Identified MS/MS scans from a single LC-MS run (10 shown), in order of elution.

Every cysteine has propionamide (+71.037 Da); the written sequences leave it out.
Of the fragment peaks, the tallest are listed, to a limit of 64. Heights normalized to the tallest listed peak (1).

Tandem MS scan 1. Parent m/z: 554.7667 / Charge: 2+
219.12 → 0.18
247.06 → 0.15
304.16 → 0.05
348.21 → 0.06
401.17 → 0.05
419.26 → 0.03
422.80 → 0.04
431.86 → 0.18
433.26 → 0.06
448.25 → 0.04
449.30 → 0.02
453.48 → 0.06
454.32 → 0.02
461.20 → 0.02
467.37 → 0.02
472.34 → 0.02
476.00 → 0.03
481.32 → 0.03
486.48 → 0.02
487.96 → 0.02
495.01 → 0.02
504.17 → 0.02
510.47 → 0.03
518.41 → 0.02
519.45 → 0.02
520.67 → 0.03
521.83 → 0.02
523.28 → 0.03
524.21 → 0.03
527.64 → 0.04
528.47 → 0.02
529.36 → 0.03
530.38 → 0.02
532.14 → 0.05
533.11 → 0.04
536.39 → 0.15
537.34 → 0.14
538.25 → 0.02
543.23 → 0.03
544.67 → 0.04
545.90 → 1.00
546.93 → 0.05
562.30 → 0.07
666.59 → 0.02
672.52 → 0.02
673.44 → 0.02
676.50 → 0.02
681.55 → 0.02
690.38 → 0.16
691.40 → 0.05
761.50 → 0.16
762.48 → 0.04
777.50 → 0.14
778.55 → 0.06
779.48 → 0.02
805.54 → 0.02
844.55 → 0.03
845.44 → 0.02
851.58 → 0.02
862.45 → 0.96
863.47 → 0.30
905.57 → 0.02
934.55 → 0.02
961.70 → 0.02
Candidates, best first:
- FVTAQEEER - 99%
Explained intensity: 72% | Bond coverage: 7 of 8 | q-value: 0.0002
Explained peaks: y2 304.16, y3 433.26, y4 562.30, y5 690.38, y6 761.50, y7 862.45, y7++ 431.86, y8++ 481.32, b2 247.06, b3 348.21, b4 419.26, b4-H2O 401.17, b5-H2O 529.36, a2 219.12, a7 777.50, precursor-H2O++ 545.90, y5 M+1 691.40, y6 M+1 762.48, y7 M+1 863.47

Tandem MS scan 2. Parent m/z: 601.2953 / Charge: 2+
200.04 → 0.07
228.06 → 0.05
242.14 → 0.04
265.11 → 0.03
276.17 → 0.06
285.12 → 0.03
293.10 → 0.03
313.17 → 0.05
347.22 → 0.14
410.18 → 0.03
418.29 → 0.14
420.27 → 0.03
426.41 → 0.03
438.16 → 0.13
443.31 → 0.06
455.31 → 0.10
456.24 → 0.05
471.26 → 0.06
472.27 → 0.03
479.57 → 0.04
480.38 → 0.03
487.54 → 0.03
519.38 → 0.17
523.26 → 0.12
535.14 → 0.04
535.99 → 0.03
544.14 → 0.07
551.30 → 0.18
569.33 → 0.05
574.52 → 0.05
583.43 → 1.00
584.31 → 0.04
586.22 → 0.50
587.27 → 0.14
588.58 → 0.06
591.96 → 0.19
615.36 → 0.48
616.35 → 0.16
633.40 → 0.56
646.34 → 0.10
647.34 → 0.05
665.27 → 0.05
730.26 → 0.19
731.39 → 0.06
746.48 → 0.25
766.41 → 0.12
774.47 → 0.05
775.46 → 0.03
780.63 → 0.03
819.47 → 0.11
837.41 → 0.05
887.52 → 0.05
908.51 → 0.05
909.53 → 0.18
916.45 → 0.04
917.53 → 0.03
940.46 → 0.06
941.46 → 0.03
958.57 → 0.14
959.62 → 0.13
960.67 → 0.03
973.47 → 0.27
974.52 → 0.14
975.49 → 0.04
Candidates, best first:
- EYYINTAATR - 99%
Explained intensity: 38% | Bond coverage: 7 of 9 | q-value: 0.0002
Explained peaks: y2 276.17, y3 347.22, y4 418.29, y5 519.38, y6 633.40, y7 746.48, y8 909.53, y8++ 455.31, b2 293.10, b3 456.24, b4 569.33, y6-H2O 615.36, b3-H2O 438.16, b4-H2O 551.30, b5-H2O 665.27, b6-H2O 766.41, b7-H2O 837.41, b8-H2O 908.51, a2 265.11

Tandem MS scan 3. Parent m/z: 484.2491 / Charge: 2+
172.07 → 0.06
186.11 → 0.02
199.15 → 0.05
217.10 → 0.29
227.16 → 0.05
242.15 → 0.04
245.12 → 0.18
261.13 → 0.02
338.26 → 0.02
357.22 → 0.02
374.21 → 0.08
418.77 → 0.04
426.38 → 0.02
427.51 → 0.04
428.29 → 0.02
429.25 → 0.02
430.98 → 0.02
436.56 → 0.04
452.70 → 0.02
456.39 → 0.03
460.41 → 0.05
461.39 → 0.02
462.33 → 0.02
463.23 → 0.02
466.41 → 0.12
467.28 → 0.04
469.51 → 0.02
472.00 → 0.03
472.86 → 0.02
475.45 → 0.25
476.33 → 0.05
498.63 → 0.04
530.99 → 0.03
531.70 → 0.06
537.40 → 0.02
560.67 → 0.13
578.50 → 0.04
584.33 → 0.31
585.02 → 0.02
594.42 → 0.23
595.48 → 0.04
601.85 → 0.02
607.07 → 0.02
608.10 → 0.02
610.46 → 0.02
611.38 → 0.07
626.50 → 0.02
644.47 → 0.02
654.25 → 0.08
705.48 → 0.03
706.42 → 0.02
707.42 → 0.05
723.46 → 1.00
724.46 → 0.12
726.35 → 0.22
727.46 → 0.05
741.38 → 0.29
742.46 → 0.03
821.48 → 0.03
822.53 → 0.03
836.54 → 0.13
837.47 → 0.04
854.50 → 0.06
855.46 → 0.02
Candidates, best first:
- MIEGYLNK - 99%
Explained intensity: 52% | Bond coverage: 6 of 7 | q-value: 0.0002
Explained peaks: y4 537.40, y5 594.42, y6 723.46, y7 836.54, y7++ 418.77, b2 245.12, b6 707.42, b7 821.48, y6-H2O 705.48, b2-H2O 227.16, a2 217.10, b3 or y3 374.21, precursor-H2O++ 475.45, y5 M+1 595.48, y6 M+1 724.46, y7 M+1 837.47

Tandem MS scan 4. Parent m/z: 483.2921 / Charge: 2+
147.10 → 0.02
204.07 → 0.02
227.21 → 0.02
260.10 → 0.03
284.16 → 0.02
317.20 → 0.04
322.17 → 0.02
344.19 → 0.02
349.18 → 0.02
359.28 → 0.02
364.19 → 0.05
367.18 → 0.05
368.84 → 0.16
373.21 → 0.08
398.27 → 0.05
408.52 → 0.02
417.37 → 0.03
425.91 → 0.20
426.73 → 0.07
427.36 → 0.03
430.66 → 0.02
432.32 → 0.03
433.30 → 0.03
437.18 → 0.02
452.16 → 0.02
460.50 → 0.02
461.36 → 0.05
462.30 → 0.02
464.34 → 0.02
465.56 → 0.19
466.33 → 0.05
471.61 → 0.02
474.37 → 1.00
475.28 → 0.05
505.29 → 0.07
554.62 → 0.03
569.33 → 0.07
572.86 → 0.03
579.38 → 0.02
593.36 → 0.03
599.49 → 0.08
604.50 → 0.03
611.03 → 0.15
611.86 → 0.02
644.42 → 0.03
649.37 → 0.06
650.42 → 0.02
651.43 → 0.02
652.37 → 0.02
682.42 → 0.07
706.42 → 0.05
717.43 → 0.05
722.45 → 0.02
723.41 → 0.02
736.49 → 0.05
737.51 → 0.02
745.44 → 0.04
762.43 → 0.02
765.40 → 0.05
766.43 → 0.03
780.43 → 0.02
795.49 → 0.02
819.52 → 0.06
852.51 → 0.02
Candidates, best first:
- IGILHDIGK - 99%
Explained intensity: 40% | Bond coverage: 8 of 8 | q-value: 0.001
Explained peaks: y1 147.10, y3 317.20, y4 432.32, y5 569.33, y6 682.42, y7++ 398.27, y8 852.51, b3 284.16, b6 649.37, b7 762.43, b8 819.52, precursor-H2O++ 474.37, b6 M+1 650.42

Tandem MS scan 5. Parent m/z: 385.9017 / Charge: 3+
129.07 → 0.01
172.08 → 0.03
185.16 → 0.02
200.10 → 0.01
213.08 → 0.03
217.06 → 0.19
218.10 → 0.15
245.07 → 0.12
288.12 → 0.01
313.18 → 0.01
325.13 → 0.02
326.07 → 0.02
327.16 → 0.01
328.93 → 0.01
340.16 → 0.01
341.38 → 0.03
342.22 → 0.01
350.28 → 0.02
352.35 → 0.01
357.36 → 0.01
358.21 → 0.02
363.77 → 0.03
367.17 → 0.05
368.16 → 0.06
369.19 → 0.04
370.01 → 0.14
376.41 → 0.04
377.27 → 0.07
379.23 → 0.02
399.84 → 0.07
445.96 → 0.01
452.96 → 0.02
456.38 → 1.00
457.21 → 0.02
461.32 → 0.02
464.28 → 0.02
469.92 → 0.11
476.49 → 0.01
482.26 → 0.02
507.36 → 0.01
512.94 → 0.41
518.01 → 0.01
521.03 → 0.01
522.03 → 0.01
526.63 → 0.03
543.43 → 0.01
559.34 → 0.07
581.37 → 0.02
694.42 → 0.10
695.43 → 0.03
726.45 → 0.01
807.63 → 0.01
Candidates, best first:
- MIIVLRPDAK - 99%
Explained intensity: 61% | Bond coverage: 6 of 9 | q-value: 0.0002
Explained peaks: y6++ 350.28, y7++ 399.84, y8++ 456.38, y9++ 512.94, b2 245.07, b3 358.21, b6++ 363.77, b8++ 469.92, a2 217.06

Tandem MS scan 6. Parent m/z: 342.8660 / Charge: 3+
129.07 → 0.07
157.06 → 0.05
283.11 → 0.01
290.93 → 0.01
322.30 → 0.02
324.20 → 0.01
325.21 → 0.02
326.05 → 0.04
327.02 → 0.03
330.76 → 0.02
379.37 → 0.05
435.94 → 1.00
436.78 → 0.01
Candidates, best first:
- GVLNFHALR - 90%
Explained intensity: 86% | Bond coverage: 2 of 8 | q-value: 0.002
Explained peaks: y6++ 379.37, y7++ 435.94, b2 157.06, a2 129.07

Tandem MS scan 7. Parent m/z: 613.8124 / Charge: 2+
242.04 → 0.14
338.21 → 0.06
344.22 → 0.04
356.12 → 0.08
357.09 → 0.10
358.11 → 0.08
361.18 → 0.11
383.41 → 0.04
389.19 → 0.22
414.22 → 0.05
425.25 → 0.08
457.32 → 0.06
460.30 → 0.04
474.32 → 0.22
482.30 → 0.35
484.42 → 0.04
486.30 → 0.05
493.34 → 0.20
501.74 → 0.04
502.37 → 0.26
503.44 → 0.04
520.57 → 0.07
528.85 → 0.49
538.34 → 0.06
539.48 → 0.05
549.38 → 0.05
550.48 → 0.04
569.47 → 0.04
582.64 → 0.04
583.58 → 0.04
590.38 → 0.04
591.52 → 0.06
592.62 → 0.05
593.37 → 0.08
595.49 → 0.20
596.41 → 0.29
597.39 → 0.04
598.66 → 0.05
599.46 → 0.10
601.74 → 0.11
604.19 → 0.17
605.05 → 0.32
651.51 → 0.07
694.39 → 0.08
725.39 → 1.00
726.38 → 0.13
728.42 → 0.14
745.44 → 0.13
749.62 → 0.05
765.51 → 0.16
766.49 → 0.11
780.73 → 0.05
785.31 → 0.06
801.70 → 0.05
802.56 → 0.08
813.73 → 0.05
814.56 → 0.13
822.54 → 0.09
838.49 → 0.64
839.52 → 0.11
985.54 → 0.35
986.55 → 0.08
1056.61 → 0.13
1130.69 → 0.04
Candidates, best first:
- GLAFINEGSYR - 99%
Explained intensity: 59% | Bond coverage: 7 of 10 | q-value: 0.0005
Explained peaks: y2 338.21, y3 425.25, y4 482.30, y6 725.39, y7 838.49, y8 985.54, y8++ 493.34, y9 1056.61, y9++ 528.85, b4 389.19, b5 502.37, b7 745.44, b8 802.56, y5-H2O 593.37, b6-NH3 599.46, b7-NH3 728.42, precursor-H2O++ 605.05, b5 M+1 503.44, y6 M+1 726.38, y7 M+1 839.52, y8 M+1 986.55

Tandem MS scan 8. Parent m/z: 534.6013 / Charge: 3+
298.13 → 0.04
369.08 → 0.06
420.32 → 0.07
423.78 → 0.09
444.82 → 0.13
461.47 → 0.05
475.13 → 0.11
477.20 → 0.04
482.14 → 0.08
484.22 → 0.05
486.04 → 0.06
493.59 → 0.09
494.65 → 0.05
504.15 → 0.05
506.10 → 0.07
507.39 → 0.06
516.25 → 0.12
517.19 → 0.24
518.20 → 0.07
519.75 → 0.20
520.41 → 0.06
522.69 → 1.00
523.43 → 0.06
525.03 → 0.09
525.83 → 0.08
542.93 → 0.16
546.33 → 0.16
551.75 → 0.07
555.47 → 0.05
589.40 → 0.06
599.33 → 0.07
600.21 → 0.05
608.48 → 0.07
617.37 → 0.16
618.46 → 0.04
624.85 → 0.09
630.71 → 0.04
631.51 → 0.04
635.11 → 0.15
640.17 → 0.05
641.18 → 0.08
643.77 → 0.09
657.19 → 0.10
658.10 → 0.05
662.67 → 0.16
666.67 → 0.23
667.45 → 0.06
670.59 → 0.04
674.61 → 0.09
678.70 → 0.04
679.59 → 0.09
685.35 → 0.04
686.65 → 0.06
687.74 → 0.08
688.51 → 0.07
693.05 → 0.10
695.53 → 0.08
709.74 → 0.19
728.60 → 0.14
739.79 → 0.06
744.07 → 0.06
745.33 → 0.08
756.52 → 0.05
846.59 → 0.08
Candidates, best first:
- EWALNAATQAAQEAK - 99%
Explained intensity: 22% | Bond coverage: 9 of 14 | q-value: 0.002
Explained peaks: y4 475.13, y5 546.33, y6 617.37, y7 745.33, y8 846.59, y8++ 423.78, y12++ 608.48, y13++ 643.77, b6 685.35, b7 756.52, b9++ 493.59, b13++ 693.05, b2-H2O 298.13, b10-H2O++ 519.75, y6 M+1 618.46

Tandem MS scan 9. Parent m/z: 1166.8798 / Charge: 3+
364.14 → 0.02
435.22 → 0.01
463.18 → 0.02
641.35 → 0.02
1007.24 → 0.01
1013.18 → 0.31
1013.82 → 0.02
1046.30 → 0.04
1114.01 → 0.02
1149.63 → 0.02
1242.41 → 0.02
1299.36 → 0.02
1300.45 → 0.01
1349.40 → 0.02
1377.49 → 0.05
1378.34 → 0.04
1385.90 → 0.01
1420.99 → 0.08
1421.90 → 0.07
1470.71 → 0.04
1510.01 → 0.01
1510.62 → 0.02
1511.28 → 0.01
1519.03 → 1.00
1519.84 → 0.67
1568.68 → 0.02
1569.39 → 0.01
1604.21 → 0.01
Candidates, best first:
- YEAVPVSGVDNAAYYYSTYSEGKDEVPVSPNK - 90%
Explained intensity: 58% | Bond coverage: 5 of 31 | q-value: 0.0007
Explained peaks: y19++ 1114.01, y23++ 1299.36, y25++ 1377.49, y28++ 1519.03, y28+++ 1013.18, b3 364.14, b4 463.18, y26++ or b26-H2O++ 1420.99

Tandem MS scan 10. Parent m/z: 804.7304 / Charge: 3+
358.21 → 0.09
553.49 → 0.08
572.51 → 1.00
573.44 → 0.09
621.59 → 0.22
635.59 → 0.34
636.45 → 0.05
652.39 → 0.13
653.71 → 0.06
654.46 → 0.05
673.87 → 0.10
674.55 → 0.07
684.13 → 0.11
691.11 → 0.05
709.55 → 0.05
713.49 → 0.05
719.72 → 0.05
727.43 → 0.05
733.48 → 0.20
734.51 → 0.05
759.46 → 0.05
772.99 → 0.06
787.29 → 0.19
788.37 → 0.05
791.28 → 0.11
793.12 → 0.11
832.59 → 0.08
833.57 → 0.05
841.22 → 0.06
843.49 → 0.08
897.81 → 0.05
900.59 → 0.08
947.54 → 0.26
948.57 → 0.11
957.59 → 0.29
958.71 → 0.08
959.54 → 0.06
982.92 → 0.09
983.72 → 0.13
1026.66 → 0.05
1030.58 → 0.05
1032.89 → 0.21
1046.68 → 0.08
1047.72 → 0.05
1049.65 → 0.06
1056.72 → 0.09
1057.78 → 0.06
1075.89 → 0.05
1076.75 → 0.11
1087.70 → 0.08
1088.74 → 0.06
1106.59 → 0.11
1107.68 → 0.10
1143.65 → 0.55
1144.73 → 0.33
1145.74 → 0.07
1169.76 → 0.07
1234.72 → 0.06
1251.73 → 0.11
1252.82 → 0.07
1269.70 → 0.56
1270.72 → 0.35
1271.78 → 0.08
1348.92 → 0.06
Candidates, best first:
- VYFHYPIEGYPVDVDAVVSDK - 99%
Explained intensity: 60% | Bond coverage: 9 of 20 | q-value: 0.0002
Explained peaks: y7 733.48, y8 832.59, y9 947.54, y10 1046.68, y11 1143.65, y11++ 572.51, b8 1049.65, b9 1106.59, b10 1269.70, b10++ 635.59, b11++ 684.13, b13++ 791.28, b17++ 982.92, b18++ 1032.89, b10-H2O 1251.73, y7 M+1 734.51, y8 M+1 833.57, y9 M+1 948.57, y10 M+1 1047.72, b9 M+1 1107.68, y11 M+1 1144.73, b10-H2O M+1 1252.82, b10 M+1 1270.72

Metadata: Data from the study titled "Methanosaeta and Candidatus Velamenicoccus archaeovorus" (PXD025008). Recorded for this sample: run type: fraction series; organism: Methanosaeta and Candidatus Velamenicoccus archaeovorus (enrichment culture); material: cells; medium: methanogenic medium with limonene as carbon source; extract: 10 000 S pellet (10kS cells); fraction: gel slice 02. Digestion was done with trypsin. Fragmentation was carried out by CID, with LTQ Orbitrap Velos as the instrument. The fragment scans are low resolution (about ±0.5 m/z).